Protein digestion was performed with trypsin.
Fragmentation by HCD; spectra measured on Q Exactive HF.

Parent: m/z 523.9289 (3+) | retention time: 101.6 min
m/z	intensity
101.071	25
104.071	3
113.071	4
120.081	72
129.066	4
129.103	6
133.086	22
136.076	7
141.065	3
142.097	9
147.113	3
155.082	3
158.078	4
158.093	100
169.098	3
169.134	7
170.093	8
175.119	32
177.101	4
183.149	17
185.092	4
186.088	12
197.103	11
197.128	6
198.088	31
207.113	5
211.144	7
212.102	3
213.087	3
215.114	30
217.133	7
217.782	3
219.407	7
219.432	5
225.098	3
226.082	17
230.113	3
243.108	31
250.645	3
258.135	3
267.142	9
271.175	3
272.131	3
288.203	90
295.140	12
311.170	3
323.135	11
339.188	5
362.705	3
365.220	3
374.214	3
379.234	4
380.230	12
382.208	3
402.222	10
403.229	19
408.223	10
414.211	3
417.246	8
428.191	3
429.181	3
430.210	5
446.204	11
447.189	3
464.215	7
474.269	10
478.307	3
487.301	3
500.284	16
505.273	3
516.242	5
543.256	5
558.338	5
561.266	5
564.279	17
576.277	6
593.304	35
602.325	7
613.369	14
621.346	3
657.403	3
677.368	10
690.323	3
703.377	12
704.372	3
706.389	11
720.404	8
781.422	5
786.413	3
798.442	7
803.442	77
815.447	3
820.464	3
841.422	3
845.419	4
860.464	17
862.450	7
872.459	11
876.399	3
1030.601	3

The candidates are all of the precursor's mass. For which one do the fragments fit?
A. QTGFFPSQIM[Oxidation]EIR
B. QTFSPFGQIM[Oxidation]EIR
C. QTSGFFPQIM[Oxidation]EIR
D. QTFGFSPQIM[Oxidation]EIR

B; QTFSPFGQIM[Oxidation]EIR. Tally of matched b and y ions: 7 for A, 10 for B, 7 for C and 7 for D.

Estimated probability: 99%
Peak assignments: 175.119 = y1, 288.203 = y2, 417.246 = y3, 564.279 = y4, 677.368 = y5, 339.188 = y5 2+, 862.450 = y7, 230.113 = b2, 464.215 = b4, 561.266 = b5, 158.093 = y1-NH3, 271.175 = y2-NH3, 500.284 = y4-CH4SO, 613.369 = y5-CH4SO, 798.442 = y7-CH4SO, 845.419 = y7-NH3, 212.102 = b2-H2O, 213.087 = b2-NH3, 446.204 = b4-H2O, 447.189 = b4-NH3, 543.256 = b5-H2O, 690.323 = b6-H2O, 876.399 = b8-NH3, 101.071 = a1, 430.210 = int PFGQ, 120.081 = immonium F